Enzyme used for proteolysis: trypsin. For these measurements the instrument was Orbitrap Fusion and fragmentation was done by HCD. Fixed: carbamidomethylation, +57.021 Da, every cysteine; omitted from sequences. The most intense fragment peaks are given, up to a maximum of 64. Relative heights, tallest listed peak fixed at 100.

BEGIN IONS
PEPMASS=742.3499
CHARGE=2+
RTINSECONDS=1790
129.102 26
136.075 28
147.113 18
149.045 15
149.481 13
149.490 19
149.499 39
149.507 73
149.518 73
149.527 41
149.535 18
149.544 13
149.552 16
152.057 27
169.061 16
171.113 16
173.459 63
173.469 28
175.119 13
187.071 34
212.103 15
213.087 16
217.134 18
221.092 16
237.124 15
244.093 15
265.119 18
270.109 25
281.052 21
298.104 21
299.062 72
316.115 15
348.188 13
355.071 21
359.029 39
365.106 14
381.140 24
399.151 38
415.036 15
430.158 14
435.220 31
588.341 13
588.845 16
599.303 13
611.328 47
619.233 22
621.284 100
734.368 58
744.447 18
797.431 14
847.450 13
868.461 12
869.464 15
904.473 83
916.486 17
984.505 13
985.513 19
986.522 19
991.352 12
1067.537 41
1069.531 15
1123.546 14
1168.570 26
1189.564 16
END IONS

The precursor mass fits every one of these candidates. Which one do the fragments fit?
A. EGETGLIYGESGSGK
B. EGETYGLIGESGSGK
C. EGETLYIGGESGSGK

Choice B (EGETYGLIGESGSGK). Matched b and y fragment ions: 8 for A, 10 for B and 8 for C.

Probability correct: 99%
Assignments: 129.102 is y1-18, 136.075 is imm(Y), 147.113 is y1, 169.061 is b2-18, 187.071 is b2, 298.104 is b3-18, 316.115 is b3, 348.188 is y4, 399.151 is b4-18, 435.220 is y5, 619.233 is b6-18, 621.284 is y7, 734.368 is y8, 847.450 is y9, 904.473 is y10, 1067.537 is y11